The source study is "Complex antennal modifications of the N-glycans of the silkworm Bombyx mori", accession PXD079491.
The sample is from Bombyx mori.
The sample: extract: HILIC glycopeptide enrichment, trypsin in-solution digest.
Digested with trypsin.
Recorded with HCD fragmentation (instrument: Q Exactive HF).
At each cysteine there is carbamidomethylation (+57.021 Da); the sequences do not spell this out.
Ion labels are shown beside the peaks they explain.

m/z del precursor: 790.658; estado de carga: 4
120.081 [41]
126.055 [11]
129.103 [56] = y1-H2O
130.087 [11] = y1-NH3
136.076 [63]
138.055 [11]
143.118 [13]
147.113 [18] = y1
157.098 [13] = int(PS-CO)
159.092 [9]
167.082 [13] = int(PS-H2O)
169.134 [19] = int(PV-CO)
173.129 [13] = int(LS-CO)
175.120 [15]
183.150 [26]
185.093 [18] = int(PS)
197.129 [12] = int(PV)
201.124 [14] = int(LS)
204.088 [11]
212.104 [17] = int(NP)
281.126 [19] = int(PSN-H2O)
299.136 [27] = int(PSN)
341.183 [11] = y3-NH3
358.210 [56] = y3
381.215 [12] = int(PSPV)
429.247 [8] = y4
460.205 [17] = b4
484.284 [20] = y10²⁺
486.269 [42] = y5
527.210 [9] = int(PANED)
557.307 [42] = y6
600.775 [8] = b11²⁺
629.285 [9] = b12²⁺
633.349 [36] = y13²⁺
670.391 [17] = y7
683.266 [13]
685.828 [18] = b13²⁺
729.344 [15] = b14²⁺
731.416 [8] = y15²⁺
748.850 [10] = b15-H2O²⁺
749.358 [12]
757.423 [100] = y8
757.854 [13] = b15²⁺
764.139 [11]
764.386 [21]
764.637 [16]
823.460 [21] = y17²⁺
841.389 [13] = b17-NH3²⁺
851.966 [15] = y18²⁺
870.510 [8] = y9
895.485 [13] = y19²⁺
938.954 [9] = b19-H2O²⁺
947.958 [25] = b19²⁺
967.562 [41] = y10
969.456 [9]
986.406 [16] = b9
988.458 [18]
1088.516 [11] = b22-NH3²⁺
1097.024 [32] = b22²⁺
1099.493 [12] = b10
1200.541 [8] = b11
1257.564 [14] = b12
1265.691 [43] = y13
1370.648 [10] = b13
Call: DSKEPANEDLTGLSGPSPVPSNPISIAGAPNK (99%)
Intensity explained: 77%; From protein: Death-related protein (100216503, B8XWD7); Position in protein: 35-66; Precursor neutral mass: 3158.603 Da